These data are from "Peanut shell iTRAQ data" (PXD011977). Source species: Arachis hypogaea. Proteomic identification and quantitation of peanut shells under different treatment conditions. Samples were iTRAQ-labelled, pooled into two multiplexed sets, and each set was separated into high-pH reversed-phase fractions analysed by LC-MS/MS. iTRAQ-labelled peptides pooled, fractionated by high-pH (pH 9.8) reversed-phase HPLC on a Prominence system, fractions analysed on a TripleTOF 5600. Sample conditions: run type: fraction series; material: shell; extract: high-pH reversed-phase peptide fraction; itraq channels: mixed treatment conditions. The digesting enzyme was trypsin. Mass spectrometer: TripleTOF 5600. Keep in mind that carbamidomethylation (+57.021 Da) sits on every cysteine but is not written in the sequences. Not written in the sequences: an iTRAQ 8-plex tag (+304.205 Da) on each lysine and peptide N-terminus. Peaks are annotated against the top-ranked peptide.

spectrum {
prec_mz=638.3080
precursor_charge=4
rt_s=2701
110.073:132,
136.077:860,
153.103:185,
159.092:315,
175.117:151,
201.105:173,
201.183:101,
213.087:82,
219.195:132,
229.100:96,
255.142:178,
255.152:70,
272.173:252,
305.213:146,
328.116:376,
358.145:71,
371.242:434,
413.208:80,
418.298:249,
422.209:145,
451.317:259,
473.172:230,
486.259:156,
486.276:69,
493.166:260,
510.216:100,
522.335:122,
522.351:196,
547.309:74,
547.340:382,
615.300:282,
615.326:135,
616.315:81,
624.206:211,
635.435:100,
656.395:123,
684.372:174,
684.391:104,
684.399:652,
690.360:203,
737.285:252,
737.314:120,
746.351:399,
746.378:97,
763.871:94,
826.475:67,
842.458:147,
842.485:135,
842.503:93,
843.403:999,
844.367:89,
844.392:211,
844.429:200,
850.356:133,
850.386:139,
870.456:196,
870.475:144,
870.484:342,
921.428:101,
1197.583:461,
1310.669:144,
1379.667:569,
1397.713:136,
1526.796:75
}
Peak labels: 110.073: imm H | 136.077: imm Y | 159.092: imm W | 175.117: y1 | 201.105: internal PM-CO | 213.087: internal PD | 229.100: internal PM | 255.142: y2-NH3 | 272.173: y2 | 305.213: cleaved tag | 328.116: internal PDD | 358.145: internal PME | 371.242: y3 | 418.298: b1 | 422.209: y7++ | 473.172: internal PMED | 486.259: y4 | 547.340: b2 | 615.300: y5 | 656.395: a3 | 684.399: b3 | 690.360: b9-H2O++ | 746.351: y6 | 763.871: b10-H2O++ | 842.485: a4 | 843.403: y7 | 870.475: b4 | 1197.583: b7 | 1310.669: b8 | 1379.667: b9-H2O | 1397.713: b9
Call: IEHWPDDLSFYPMEDVPR, probability 0.99
Modified residues: only the fixed ones; Precursor error: -6.8 ppm; Explained intensity: 65%; Cleavages seen: 14 of 17; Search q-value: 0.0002; Observed mass: 2549.203 Da; Order taken from the database: P5-D7, F10-Y11